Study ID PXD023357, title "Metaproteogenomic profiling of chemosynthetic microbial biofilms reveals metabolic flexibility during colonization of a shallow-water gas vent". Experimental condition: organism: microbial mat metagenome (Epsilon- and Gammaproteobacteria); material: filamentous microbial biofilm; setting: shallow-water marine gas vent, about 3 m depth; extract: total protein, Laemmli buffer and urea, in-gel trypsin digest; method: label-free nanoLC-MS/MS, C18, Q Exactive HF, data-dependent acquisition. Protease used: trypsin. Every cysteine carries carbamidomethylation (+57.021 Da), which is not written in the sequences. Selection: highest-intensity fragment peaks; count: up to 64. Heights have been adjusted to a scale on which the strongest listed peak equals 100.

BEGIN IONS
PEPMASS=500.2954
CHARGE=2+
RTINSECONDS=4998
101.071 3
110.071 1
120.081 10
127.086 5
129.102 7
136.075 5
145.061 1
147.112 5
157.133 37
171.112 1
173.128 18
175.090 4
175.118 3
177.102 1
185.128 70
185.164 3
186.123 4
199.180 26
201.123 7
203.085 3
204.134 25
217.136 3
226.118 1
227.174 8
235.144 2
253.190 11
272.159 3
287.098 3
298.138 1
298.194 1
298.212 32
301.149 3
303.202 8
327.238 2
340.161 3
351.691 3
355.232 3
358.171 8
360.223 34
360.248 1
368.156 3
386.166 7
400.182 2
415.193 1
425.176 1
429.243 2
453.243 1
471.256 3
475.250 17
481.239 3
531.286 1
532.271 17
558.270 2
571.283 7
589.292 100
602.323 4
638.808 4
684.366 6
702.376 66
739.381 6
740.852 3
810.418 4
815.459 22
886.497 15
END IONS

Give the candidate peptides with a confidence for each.
IAIIGGN[Deamidated]GVGK, probability 99%

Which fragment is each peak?
589.292 (y7) | 185.128 (b2) | 702.376 (y8) | 157.133 (a2) | 360.223 (y4) | 298.212 (b3) | 199.180 (internal-II-28) | 204.134 (y2) | 815.459 (y9) | 532.271 (y6) | 475.250 (y5) | 886.497 (y10) | 303.202 (y3) | 227.174 (internal-II) | 129.102 (y1-18) | 147.112 (y1) | 186.123 (y2-18) | 355.232 (internal-AIIG) | 287.098 (internal-GGN[Deamidated]G) | 351.691 (y8^2) | 171.112 (internal-IG)

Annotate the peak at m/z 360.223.
The annotation at m/z 360.223 is y4, which stands for the last 4 residues (GVGK), charge 1+.